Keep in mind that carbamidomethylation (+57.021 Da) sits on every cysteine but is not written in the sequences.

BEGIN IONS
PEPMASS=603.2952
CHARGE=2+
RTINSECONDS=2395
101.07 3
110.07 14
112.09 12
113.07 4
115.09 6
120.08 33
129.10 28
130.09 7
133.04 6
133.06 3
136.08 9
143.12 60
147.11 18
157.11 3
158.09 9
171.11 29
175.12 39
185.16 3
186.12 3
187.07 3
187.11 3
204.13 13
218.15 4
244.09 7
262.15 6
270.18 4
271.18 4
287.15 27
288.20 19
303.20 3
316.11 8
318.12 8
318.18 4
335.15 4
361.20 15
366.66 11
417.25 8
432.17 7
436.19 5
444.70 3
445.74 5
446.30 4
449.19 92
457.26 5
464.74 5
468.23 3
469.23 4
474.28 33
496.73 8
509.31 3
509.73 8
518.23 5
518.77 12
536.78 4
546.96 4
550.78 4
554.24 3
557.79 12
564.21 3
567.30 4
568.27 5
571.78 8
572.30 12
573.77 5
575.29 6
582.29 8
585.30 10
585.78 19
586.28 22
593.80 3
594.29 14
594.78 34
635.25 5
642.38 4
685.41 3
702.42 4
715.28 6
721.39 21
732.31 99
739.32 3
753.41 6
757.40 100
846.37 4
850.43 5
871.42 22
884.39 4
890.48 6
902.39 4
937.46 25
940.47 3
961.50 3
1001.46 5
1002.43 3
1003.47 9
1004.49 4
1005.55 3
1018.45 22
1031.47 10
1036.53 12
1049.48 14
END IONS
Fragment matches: 757.40 b7 | 732.31 y6 | 449.19 y3 | 143.12 a2 | 175.12 y1 | 594.78 precursor-NH3^2 | 120.08 imm(F) | 474.28 b4 | 171.11 b2 | 1018.45 y8-NH3 | 594.29 precursor-H2O^2 | 112.09 imm(R-NH3) | 366.66 y6^2 | 1031.47 b9 | 158.09 y1-NH3 | 1003.47 a9 | 509.73 y8-NH3^2 | 318.12 y2-NH3 | 432.17 y3-NH3 | 715.28 y6-NH3 | 133.04 imm(C(cam)) | 635.25 y5 | 457.26 b4-NH3 | 335.15 y2 | 318.18 b3 | 157.11 y1-H2O | 187.07 int(AD)
Best match: GIFRPADNCR
Match confidence: secure
Mods: only the fixed ones | Formula: C50H80N18O15S | Calculated mass: 1204.5771 Da | Error: -1.1 ppm | Backbone bonds with an ion: 7 of 9 | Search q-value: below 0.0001 | Observed mass: 1204.576 Da | Order not fixed by the main ion series: G1-I2, A6-D7

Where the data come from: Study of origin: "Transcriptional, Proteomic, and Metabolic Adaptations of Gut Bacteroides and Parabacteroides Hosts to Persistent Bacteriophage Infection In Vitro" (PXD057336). Digestion was done with trypsin. Acquisition details: instrument Orbitrap Exploris 480, fragmentation HCD.